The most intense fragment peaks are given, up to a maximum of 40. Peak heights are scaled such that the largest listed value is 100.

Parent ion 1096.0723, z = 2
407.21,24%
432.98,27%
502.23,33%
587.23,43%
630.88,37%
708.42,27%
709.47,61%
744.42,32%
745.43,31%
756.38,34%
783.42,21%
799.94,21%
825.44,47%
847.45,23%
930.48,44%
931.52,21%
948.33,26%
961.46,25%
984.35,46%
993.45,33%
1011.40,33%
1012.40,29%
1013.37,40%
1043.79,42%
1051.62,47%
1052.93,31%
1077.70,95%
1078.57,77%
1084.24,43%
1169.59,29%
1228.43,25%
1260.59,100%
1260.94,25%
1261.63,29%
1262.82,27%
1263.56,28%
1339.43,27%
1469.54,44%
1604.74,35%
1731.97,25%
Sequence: ASSTLDSAESAKPVIVVEPYK
P(correct): 60%
Runners-up: none found
Neutral mass: 2190.130 Da
Fragment assignments:
407.21,24% = y3
432.98,27% = unassigned
502.23,33% = unassigned
587.23,43% = unassigned
630.88,37% = unassigned
708.42,27% = unassigned
709.47,61% = unassigned
744.42,32% = unassigned
745.43,31% = unassigned
756.38,34% = unassigned
783.42,21% = unassigned
799.94,21% = y15-H2O++
825.44,47% = unassigned
847.45,23% = y7
930.48,44% = unassigned
931.52,21% = unassigned
948.33,26% = unassigned
961.46,25% = unassigned
984.35,46% = unassigned
993.45,33% = unassigned
1011.40,33% = unassigned
1012.40,29% = unassigned
1013.37,40% = unassigned
1043.79,42% = y9
1051.62,47% = unassigned
1052.93,31% = unassigned
1077.70,95% = unassigned
1078.57,77% = unassigned
1084.24,43% = unassigned
1169.59,29% = unassigned
1228.43,25% = b13-NH3
1260.59,100% = unassigned
1260.94,25% = unassigned
1261.63,29% = unassigned
1262.82,27% = unassigned
1263.56,28% = unassigned
1339.43,27% = unassigned
1469.54,44% = unassigned
1604.74,35% = unassigned
1731.97,25% = y16

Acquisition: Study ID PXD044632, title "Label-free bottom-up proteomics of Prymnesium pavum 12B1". Source species: Prymnesium parvum. The proteins underwent trypsin digestion. Which instrument and fragmentation? Orbitrap Fusion and CID. Fragment m/z values are accurate only to about 0.5.